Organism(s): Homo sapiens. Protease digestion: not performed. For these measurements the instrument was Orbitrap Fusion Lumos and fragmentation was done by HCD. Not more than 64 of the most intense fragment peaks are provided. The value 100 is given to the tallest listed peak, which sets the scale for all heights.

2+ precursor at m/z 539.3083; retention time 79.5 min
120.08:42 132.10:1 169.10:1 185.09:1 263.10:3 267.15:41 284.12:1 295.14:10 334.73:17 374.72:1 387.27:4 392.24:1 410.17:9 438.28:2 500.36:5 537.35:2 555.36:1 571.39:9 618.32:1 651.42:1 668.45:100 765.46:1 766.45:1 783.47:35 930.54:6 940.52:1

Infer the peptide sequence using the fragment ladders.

Converting the precursor at m/z 539.3083 (2+) to neutral mass gives 1076.602 Da.

y fragments, read from the C-terminus, starting with one water and one proton (19.018):
y1 132.10: +113.08 = L/I
y3 387.27: +255.17 = tentatively R + V, order unknown
y4 500.36: +113.09 = L/I
y5 571.39: +71.03 = A
y6 668.45: +97.06 = P
y7 783.47: +115.02 = D
y8 930.54: +147.07 = F
Mass difference, last y ion to MH+: 147.07 = F

b ladder (N-terminus first), start = proton (1.007):
b2 295.14: +294.13 = tentatively F + F
b3 410.17: +115.03 = D

So far the sequence reads FFDPAL[gap 255.17]L, with masses in place of the unread parts. L is written for L/I.

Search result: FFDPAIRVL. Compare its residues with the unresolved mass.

The gap of 255.17 is RV, calculated 255.170.
Its calculated mass is 1076.602 Da, and the precursor gives 1076.602.

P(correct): 99%
Fragment annotation: 120.08 (imm F), 132.10 (y1), 169.10 (int. PA), 263.10 (int. FD), 267.15 (a2), 284.12 (int. DPA), 295.14 (b2), 334.73 (y6^2+), 387.27 (y3), 392.24 (y7^2+), 410.17 (b3), 438.28 (int. PAIR), 500.36 (y4), 537.35 (int. PAIRV), 571.39 (y5), 651.42 (y6-NH3), 668.45 (y6), 765.46 (y7-H2O), 766.45 (y7-NH3), 783.47 (y7), 930.54 (y8)